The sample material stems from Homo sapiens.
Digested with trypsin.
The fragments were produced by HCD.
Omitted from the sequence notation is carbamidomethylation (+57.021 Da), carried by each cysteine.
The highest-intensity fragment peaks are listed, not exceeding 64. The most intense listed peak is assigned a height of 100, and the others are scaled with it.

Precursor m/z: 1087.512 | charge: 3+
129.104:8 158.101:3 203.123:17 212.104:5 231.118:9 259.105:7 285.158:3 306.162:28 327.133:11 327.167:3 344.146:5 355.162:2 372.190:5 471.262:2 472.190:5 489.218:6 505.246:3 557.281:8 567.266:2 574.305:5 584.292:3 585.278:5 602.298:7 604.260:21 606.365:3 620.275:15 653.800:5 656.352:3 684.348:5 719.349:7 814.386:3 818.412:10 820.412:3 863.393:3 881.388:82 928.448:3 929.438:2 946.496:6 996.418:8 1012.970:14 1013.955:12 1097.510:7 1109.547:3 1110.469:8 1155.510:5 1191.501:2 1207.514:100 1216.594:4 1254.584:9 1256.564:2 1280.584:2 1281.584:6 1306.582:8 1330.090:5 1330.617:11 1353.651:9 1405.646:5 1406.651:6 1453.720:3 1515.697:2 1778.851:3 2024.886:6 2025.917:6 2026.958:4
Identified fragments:
1207.514  y10
881.388  y7
306.162  y2
604.260  y10 2+
203.123  a2
620.275  int PPFYD
1012.970  y17 2+
327.133  int PND
231.118  b2
1306.582  y11
996.418  y8
1110.469  y9
602.298  b6
259.105  int SNG
719.349  int PPFYDV
489.218  b5
2024.886  y17
1406.651  y24-NH3 2+
212.104  int PN
344.146  int VED
684.348  b7-NH3
653.800  y11 2+
574.305  a6
372.190  int SNGI
472.190  b5-NH3
1330.090  y22 2+
585.278  b6-NH3
1405.646  y12
285.158  int NGI
505.246  int PPFY
928.448  b16 2+
863.393  y7-H2O
584.292  b6-H2O
1280.584  y21 2+
1515.697  y26 2+
Leading candidate: MVSNGIVEDYKPPFYDVVPNDPSFEDMR
Confidence in the match: strong
Protein's organism: Homo sapiens
Observed mass: 3259.514 Da
Residues the ladder does not order: M1-V2, S3-G5, E8-K11, P12-D16, P22-D26, M27-R28